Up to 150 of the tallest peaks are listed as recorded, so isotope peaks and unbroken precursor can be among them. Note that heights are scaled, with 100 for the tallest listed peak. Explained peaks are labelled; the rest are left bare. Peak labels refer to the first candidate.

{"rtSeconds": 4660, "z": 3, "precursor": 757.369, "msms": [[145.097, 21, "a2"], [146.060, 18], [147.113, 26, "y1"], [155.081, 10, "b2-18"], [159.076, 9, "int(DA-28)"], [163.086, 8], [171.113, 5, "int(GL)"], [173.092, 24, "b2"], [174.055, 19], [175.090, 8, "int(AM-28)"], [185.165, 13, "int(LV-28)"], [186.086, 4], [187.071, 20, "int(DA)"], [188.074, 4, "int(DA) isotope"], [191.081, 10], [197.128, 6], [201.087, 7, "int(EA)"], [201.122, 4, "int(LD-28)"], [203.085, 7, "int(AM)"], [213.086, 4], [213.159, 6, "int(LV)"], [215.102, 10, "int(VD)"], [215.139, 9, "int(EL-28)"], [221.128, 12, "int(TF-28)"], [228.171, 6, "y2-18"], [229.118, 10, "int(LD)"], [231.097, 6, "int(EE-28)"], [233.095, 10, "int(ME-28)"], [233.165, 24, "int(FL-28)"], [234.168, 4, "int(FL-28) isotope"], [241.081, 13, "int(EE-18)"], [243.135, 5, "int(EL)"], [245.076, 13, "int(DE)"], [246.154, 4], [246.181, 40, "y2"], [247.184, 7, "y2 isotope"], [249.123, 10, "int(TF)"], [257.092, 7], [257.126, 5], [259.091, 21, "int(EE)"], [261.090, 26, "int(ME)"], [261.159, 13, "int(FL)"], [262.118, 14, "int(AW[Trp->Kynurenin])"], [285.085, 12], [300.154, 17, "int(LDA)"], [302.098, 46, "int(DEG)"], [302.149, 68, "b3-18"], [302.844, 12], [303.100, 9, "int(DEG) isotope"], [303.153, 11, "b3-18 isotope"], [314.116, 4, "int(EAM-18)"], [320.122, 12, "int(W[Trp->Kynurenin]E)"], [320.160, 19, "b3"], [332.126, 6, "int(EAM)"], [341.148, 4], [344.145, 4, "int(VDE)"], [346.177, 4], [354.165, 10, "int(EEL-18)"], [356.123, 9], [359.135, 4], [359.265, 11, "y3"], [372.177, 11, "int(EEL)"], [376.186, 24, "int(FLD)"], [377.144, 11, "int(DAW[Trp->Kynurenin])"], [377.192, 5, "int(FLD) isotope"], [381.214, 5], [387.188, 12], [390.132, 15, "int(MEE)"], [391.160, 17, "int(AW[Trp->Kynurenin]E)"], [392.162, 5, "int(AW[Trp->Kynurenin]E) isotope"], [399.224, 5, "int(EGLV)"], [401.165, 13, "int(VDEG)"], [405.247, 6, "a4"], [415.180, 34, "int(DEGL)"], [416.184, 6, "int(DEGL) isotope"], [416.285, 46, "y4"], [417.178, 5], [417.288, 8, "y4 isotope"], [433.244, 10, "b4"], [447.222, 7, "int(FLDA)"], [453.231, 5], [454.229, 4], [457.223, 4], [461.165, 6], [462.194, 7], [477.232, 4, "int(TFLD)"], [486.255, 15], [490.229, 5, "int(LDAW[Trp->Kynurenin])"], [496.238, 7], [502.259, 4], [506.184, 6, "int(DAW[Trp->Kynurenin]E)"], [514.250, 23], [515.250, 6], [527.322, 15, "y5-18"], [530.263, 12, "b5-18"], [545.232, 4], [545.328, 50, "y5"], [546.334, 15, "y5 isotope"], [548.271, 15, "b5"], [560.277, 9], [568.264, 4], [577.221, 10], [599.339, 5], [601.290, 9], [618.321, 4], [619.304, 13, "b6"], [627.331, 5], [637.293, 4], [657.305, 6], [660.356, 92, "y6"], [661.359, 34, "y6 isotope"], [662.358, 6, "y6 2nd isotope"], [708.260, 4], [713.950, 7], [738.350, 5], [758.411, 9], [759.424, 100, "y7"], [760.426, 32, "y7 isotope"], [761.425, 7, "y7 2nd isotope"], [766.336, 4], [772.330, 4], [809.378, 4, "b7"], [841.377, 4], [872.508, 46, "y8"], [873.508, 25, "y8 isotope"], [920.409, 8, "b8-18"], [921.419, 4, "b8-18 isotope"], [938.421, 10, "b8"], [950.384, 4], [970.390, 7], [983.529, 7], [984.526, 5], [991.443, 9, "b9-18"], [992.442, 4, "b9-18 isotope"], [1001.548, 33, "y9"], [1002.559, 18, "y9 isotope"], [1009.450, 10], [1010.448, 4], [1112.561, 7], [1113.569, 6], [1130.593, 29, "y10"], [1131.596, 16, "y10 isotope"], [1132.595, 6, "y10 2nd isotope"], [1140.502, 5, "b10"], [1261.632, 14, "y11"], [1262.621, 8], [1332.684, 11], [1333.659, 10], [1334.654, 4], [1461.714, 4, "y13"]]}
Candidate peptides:
1. ATFLDAW[Trp->Kynurenin]EAMEELVDEGLVK (0.90)
Elemental formula: C101H156N22O35S
Intensity explained: 78%
Bond coverage: 18 of 19
Protein's organism: Homo sapiens
Observed mass: 2269.085 Da

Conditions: The sample is from Homo sapiens. Proximity proteomics (TurboID fused to the glucocorticoid receptor) maps the receptor's interactome in A549 lung carcinoma cells after treatment with solvent, the agonist dexamethasone, the antagonist RU486 or the selective modulator dagrocorat. Cells express either a cleavable (T2A) or a non-cleavable (mutated T2A) TurboID-GR construct, with 4 replicates per condition; biotinylated proteins are enriched on streptavidin and analysed label-free. The sample: strain: A549; material: cells; extract: streptavidin pull-down of biotinylated proteins. Protein digestion was performed with trypsin. Data were collected with HCD fragmentation on Q Exactive HF.